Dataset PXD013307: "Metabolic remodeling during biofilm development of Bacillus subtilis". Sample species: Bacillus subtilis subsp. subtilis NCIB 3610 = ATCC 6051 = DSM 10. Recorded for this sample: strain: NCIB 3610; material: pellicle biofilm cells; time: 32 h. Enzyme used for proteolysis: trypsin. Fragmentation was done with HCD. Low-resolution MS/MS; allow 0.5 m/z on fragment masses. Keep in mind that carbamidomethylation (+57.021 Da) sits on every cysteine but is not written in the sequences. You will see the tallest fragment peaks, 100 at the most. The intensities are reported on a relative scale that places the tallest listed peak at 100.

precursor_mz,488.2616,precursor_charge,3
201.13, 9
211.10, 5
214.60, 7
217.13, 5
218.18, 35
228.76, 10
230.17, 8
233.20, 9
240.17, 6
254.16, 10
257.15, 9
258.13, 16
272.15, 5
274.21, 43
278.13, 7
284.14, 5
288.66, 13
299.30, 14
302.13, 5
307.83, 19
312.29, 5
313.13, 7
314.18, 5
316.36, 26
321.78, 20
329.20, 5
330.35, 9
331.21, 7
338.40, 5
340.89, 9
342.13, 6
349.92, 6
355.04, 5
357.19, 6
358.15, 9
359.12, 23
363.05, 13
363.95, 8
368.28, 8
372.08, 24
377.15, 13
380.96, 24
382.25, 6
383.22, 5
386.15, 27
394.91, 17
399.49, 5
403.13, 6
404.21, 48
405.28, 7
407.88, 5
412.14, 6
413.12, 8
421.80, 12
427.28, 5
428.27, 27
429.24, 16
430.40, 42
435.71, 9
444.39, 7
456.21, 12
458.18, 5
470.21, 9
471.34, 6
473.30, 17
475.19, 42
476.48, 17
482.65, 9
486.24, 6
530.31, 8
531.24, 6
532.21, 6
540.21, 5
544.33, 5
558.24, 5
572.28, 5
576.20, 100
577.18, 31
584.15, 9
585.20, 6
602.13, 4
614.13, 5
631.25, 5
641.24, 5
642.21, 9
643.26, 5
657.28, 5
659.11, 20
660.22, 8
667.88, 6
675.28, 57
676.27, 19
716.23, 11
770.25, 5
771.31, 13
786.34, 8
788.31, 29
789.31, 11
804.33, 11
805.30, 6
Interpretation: KKTDWEVTAWAK, almost certain
Molecular formula: C68H103N17O19 | Matched intensity: 37% | Organism: Bacillus subtilis | Neutral mass: 1461.763 Da | Stretches of unproven order: D4-W5, A11-K12
Interpreted peaks: 218.18 y2, 257.15 b2, 330.35 b5^2+ or b8^3+, 358.15 b3, 394.91 b6^2+, 404.21 y3, 405.28 y3 isotope, 456.21 b4-NH3, 458.18 y4-NH3, 475.19 y4, 558.24 y5-H2O, 576.20 y5, 577.18 y5 isotope, 641.24 b5-H2O, 642.21 b5-NH3, 643.26 b5-NH3 isotope, 675.28 y6, 676.27 y6 isotope, 788.31 b6, 789.31 b6 isotope, 804.33 y7, 805.30 y7 isotope